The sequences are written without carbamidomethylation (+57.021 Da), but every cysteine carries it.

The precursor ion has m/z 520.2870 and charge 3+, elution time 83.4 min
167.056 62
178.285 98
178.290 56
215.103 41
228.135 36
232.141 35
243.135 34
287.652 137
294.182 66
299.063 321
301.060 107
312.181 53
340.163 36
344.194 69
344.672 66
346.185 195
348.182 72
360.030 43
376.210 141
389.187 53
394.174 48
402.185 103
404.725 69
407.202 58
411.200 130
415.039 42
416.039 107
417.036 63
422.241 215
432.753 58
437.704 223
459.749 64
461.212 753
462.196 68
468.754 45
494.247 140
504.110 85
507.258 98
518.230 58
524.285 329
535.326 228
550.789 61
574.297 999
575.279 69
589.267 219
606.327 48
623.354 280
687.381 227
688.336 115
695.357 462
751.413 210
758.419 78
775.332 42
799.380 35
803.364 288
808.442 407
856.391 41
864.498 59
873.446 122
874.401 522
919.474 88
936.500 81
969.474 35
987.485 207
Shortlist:
1) NPQALVQLCLGAFK (0.99)
Calculated monoisotopic mass: 1557.8337 Da
Error: +3.5 ppm
Species: Escherichia coli
Neutral mass: 1557.839 Da
What each peak is:
m/z 294.182: y2
m/z 422.241: y4
m/z 535.326: y5
m/z 695.357: y6
m/z 348.182: y6^2
m/z 808.442: y7
m/z 404.725: y7^2
m/z 936.500: y8
m/z 468.754: y8^2
m/z 340.163: b3
m/z 411.200: b4
m/z 524.285: b5
m/z 623.354: b6
m/z 751.413: b7
m/z 864.498: b8
m/z 919.474: y8-NH3
m/z 394.174: b4-NH3
m/z 507.258: b5-NH3
m/z 606.327: b6-NH3
m/z 402.185: internal QLC
Probable co-eluting peptide: M[Oxidation]LQEAVDALLDNGR [z=3] - y2 232.141, y3 346.185, b3 389.187, y4 461.212, b4 518.230, y5 574.297, b5 589.267, y6 687.381, b6 688.336, y7 758.419, b7 803.364, y8 873.446, b8 874.401, b9 987.485

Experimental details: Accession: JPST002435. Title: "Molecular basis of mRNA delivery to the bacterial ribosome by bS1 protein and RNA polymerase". Derived from Escherichia coli. Recorded for this sample: fraction: peptide SEC fraction 10. Proteins were digested with trypsin. Instrument used: Orbitrap Fusion Lumos. Fragmentation used: HCD.